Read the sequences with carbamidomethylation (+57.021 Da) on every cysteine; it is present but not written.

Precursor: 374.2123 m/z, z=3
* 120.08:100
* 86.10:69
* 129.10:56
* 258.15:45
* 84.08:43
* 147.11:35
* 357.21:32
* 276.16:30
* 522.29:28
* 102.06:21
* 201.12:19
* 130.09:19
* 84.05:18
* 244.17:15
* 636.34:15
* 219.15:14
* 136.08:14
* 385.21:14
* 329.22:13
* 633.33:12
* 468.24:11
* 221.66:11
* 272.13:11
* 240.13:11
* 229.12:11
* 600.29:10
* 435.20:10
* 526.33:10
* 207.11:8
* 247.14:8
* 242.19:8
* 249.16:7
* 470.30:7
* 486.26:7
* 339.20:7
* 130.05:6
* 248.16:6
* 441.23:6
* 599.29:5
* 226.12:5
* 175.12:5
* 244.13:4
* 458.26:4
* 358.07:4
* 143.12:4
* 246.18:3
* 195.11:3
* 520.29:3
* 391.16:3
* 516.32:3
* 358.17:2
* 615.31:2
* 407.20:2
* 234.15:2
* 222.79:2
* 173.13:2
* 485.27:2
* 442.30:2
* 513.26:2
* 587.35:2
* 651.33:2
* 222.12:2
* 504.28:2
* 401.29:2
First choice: LKDIEFVEK
Confidence: 99%
Elemental formula: C52H85N11O16 | Mass error: -2.2 ppm | Backbone bonds with an ion: 7 of 8 | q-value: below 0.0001 | Protein: Obg-like ATPase 1 (BJF96_g7614, A0A2J8BWH0) | Species: Verticillium dahliae | Order not shown by the fragments: F6-V7
Explained peaks:
84.05	immonium E-H2O
84.08	immonium K-NH3
86.10	immonium L/I
102.06	immonium E
120.08	immonium F
129.10	y1-H2O
130.09	y1-NH3
147.11	y1
201.12	DI-CO internal
219.15	FV-CO internal
229.12	DI internal
242.19	b2
244.13	KD internal
247.14	FV internal
258.15	y2-H2O
276.16	y2
329.22	a3
339.20	b3-H2O
357.21	b3
442.30	a4
470.30	b4
486.26	KDIE internal
504.28	y8^2+
522.29	y4
651.33	y5

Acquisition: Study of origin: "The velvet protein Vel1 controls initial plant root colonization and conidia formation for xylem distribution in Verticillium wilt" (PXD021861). The sample is from Verticillium dahliae JR2. Recorded for this sample: strain: JR2; material: mycelium; medium: potato dextrose medium; time: 72 h growth; extract: GFP-Trap affinity pull-down. The protease here was trypsin. Run on Q Exactive HF. Fragment peaks have been charge-reduced to 1+ wherever their charge could be determined.